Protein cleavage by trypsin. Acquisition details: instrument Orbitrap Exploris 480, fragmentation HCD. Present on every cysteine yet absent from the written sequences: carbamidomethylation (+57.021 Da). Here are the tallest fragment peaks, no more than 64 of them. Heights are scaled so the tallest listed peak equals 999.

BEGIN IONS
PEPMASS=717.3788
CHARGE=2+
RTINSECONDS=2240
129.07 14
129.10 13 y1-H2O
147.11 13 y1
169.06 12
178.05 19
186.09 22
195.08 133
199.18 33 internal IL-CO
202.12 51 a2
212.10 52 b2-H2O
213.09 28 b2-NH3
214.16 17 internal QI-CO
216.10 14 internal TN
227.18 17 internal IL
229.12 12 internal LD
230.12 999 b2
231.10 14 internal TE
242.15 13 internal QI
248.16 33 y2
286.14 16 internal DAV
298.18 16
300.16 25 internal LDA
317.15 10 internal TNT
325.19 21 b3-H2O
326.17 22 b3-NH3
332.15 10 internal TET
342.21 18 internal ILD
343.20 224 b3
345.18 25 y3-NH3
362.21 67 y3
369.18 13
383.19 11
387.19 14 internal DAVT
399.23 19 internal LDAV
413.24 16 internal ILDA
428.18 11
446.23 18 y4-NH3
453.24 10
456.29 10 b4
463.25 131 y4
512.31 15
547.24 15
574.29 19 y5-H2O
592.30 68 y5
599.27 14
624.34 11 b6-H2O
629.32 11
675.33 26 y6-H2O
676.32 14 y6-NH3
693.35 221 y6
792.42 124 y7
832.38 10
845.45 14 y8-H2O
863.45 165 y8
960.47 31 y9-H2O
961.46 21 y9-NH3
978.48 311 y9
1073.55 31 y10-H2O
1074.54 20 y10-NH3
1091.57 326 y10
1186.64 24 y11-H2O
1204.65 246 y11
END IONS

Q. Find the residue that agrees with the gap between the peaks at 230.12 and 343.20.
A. The gap amounts to 113.08; the matching residue is leucine or isoleucine (L/I) at residue mass 113.08.

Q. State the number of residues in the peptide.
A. Its length is 13 residues.

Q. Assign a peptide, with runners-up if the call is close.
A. TQILDAVTETNTK
Match confidence: 99%
Not ruled out: none close

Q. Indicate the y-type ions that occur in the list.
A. y1, y2, y3, y4, y5, y6, y7, y8, y9, y10 and y11.

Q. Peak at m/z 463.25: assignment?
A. The peak at m/z 463.25 is y4: the last 4 residues (TNTK), charge 1+.

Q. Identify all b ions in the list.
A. b2, b3 and b4.

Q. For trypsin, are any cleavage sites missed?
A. No.